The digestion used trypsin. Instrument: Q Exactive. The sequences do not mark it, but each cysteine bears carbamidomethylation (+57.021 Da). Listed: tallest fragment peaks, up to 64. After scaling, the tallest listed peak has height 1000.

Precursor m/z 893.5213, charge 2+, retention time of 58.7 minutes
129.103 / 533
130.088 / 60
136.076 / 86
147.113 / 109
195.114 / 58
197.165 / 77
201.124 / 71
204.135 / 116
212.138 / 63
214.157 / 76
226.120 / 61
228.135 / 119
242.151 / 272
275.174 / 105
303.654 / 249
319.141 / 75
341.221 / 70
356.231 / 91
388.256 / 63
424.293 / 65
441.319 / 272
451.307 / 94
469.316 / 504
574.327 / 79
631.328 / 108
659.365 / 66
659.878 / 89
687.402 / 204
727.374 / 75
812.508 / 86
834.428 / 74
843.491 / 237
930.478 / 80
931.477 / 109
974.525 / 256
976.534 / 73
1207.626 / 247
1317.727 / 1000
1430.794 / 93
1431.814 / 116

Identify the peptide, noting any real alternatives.
KVQLPFVMGVIADLAGK
Probability: 99%

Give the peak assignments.
1317.727 = y13; 129.103 = y1-18; 469.316 = b4; 242.151 = QL internal; 441.319 = a4; 974.525 = y10; 843.491 = y9; 687.402 = y7; 228.135 = VQ internal; 204.135 = y2; 147.113 = y1; 631.328 = PFVMGV internal; 275.174 = y3; 451.307 = b4-18; 1430.794 = y14; 356.231 = b3; 812.508 = b7; 574.327 = y6; 214.157 = QL-28 internal; 341.221 = VQL internal; 659.365 = y13^2; 388.256 = y4; 130.088 = y1-17

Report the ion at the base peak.
Peak m/z 1317.727 -> y13: the last 13 residues (PFVMGVIADLAGK), charge 1+.